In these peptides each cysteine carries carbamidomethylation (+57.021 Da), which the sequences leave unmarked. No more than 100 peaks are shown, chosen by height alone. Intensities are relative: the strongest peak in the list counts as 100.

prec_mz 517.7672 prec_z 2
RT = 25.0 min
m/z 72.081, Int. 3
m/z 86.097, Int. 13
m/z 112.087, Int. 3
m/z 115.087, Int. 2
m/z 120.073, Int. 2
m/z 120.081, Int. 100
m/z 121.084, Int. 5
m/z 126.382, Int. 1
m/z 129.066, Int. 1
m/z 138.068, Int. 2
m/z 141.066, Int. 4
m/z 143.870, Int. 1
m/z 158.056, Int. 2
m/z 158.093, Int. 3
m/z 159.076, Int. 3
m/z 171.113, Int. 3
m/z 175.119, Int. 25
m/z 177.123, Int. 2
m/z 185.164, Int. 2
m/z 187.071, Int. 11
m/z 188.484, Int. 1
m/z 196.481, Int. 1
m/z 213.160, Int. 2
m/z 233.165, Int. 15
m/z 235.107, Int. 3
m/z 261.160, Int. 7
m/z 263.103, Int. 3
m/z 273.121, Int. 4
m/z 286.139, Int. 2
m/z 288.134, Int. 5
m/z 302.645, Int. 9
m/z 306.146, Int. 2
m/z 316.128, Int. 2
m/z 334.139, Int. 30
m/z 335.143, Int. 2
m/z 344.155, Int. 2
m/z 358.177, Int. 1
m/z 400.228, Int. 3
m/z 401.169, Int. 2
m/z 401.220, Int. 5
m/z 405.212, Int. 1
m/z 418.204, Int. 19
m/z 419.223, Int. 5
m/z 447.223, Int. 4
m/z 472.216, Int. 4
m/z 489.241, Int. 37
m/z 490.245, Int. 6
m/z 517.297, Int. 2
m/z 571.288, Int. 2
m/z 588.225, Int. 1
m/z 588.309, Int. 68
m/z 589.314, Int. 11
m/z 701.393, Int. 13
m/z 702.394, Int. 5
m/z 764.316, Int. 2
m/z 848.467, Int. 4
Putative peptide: ADFIVAGADR
Confidence: 99%
Alternative assignments: none
Precursor error: +0.6 ppm
Intensity explained: 88%
Backbone bonds with an ion: 6 of 9
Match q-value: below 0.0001
Protein: Calpain (EmuJ_000719700, A0A068YBR8)
Position in protein: 130-139
Organism: Echinococcus multilocularis
Residues whose order the peaks leave open: A1-D2, G7-D9
Fragment assignments: 120.081 = Imm-F, 588.309 = y(6), 489.241 = y(5), 334.139 = b(3), 175.119 = y(1), 418.204 = y(4), 233.165 = internal FI-CO, 701.393 = y(7), 86.097 = Imm-L/I, 589.314 = y(6) 13C, 187.071 = b(2), 261.160 = internal FI, 490.245 = y(5) 13C, 121.084 = Imm-F 13C, 702.394 = y(7) 13C, 848.467 = y(8), 447.223 = b(4), 273.121 = y(2)-NH3, 472.216 = y(5)-NH3, 72.081 = Imm-V, 112.087 = Imm-R-NH3, 263.103 = internal DF, 159.076 = a(2), 235.107 = internal DF-CO, 171.113 = internal VA, 158.093 = y(1)-NH3, 185.164 = internal IV-CO, 213.160 = internal IV, 316.128 = b(3)-H2O, 306.146 = a(3), 344.155 = y(3)-NH3, 571.288 = y(6)-NH3, 335.143 = b(3) 13C, 129.066 = internal AG

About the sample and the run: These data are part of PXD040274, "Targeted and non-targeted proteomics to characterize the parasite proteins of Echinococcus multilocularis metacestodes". Origin (species): Echinococcus multilocularis. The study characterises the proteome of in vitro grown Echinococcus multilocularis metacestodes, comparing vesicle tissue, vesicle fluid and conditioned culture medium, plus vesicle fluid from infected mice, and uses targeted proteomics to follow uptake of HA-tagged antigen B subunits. Sample conditions: material: metacestode vesicle tissue; method: nanoLC C18, Q Exactive, data-dependent label-free. For digestion, trypsin was used. Fragmentation technique: HCD.